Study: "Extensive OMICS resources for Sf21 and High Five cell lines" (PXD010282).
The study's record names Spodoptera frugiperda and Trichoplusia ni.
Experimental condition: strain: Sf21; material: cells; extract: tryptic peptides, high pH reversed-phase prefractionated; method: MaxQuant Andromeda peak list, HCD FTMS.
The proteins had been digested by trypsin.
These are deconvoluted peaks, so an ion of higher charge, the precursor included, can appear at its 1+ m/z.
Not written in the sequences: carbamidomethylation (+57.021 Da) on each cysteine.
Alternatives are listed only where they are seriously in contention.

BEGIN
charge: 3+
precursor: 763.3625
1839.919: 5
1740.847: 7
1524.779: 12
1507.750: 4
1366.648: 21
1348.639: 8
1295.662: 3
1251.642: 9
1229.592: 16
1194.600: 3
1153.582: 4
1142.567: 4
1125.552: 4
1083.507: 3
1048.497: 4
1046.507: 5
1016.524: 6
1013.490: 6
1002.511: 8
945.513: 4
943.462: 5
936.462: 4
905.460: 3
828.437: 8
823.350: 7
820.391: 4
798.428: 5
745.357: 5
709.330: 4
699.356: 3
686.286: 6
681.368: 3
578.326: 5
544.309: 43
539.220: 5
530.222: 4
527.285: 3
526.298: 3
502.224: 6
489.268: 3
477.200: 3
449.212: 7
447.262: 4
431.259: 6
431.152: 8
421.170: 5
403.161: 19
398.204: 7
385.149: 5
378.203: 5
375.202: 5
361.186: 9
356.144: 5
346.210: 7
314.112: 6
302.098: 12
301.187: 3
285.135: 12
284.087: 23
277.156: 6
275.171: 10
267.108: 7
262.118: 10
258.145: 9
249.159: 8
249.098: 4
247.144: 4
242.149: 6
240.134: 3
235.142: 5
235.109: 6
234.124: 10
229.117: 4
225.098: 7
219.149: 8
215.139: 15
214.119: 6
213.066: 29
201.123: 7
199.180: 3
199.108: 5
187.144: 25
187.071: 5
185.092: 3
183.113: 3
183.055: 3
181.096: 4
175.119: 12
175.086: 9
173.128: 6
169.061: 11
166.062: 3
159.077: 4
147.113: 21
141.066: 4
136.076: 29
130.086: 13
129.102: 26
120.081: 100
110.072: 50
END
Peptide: EGDFVNFIHSQADFHPTAQK
Conf.: secure
Mods: none
Molecular formula: C103H146N28O32
Theoretical neutral mass: 2287.0658 Da
Error: -0.1 ppm
Matched intensity: 56%
Backbone bonds with an ion: 15 of 19
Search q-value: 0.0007
Assigned peaks:
| m/z | ion |
|---|---|
| 147.113 | y1 |
| 275.171 | y2 |
| 346.210 | y3 |
| 447.262 | y4 |
| 544.309 | y5 |
| 681.368 | y6 |
| 828.437 | y7 |
| 943.462 | y8 |
| 1142.567 | y10 |
| 1229.592 | y11 |
| 1366.648 | y12 |
| 1740.847 | y15 |
| 1839.919 | y16 |
| 187.071 | b2 |
| 302.098 | b3 |
| 129.102 | y1-H2O |
| 130.086 | y1-NH3 |
| 258.145 | y2-NH3 |
| 526.298 | y5-H2O |
| 527.285 | y5-NH3 |
| 1348.639 | y12-H2O |
| 169.061 | b2-H2O |
| 284.087 | b3-H2O |
| 431.152 | b4-H2O |
| 530.222 | b5-H2O |
| 159.077 | a2 |
| 181.096 | int. PT-H2O |
| 199.108 | int. PT |
| 214.119 | int. VN |
| 219.149 | int. FV-CO |
| 225.098 | int. HS |
| 234.124 | int. NF-CO |
| 247.144 | int. FV |
| 262.118 | int. NF |
| 285.135 | int. FH |
| 361.186 | int. FVN |
| 375.202 | int. NFI |
| 398.204 | int. PTAQ |
| 110.072 | immonium H |
| 120.081 | immonium F |